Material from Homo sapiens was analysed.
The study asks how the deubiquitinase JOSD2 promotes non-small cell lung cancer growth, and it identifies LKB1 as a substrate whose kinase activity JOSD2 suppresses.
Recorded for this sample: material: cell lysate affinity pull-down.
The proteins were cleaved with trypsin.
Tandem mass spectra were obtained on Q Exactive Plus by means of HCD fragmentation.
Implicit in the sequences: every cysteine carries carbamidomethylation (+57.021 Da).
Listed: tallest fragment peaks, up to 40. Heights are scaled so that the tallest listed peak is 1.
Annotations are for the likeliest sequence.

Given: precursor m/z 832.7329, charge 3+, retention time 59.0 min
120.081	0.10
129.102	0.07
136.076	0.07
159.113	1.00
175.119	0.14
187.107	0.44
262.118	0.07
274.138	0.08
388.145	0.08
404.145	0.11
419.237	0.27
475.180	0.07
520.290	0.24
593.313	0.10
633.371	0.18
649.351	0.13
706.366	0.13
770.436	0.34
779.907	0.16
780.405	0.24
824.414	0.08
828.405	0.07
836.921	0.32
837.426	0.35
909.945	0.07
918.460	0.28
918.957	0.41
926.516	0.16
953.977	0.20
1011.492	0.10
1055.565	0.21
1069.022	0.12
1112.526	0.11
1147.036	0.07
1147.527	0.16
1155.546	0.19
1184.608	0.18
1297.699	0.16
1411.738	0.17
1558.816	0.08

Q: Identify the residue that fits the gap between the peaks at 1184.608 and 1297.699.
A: Between the peaks lies a gap of 113.091, matching leucine or isoleucine (L/I), for which the residue mass is 113.084.

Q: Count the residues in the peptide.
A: It has 22 residues.

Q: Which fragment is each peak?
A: y1 +R = 175.119, y3 +PF = 419.237, y4 +T = 520.290, y5 +L = 633.371, y6 +H = 770.436, y8 +GV = 926.516, y9 +E = 1055.565, y10 +E = 1184.608, y11 +L = 1297.699, y11(2+) = 649.351, y12 +N = 1411.738, y12(2+) = 706.366, y13 +F = 1558.816, y13(2+) = 779.907, y14(2+) +N = 836.921, y15(2+) +Y = 918.460, y16(2+) +A = 953.977, y17(2+) +D = 1011.492, y20(2+) +SSN = 1155.546, b2 +SV = 187.107, b3 +S = 274.138, y14-17(2+) = 828.405, y15-17(2+) = 909.945, y20-17(2+) = 1147.036, a2 = 159.113, internal-NF = 262.118, internal-SNDA = 388.145, internal-SSND = 404.145, Imm-F = 120.081, Imm-Y = 136.076, y13(2+) isotope = 780.405, y14(2+) isotope = 837.426, y15(2+) isotope = 918.957

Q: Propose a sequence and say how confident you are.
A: SVSSNDAYNFNLEEGVHLTPFR (0.99)